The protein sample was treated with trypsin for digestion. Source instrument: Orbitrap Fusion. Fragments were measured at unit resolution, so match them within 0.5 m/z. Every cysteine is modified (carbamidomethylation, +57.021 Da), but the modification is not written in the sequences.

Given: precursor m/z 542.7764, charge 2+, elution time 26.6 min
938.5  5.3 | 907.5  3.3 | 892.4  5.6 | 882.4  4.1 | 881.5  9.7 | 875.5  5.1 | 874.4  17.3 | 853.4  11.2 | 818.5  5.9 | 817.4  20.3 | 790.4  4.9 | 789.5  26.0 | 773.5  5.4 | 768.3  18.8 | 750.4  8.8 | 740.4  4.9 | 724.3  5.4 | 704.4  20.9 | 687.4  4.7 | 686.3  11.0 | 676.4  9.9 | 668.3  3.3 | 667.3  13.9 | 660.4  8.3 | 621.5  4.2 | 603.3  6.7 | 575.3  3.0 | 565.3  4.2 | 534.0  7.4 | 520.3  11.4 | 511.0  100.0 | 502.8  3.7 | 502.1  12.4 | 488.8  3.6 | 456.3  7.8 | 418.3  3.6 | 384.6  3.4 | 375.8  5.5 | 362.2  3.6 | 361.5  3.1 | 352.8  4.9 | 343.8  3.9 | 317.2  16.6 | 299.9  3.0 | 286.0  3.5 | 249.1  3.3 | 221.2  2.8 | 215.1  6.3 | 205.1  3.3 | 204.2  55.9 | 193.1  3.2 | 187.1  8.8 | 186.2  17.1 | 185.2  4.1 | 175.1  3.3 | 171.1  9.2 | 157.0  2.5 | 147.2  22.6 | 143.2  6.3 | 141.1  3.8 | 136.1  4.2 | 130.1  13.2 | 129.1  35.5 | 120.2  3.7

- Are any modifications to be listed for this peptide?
  The answer is yes: oxidation on M2.

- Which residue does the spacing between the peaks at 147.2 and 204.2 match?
  The spacing comes out at 57.0. That corresponds to glycine (G), residue mass 57.0.

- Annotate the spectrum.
  y1: 147.2
y2: 204.2
y3: 317.2
y4: 418.3
b4: 520.3
b5: 667.3
b6: 768.3
b7: 881.5
b8: 938.5
y2-H2O: 186.2
y6-H2O: 676.4
b6-H2O: 750.4
a1: 129.1
a6: 740.4
a7: 853.4
F immonium: 120.2
b5 13C: 668.3
b7 13C: 882.4

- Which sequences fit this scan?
  RM(ox)SEFTLGK, probability 99%

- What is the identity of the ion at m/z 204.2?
  Ion: y2. m/z: 204.2. Corresponds to the last 2 residues (GK), charge 1+.

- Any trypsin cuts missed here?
  Total missed: 1 (after R1).

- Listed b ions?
  b4, b5, b6, b7 and b8.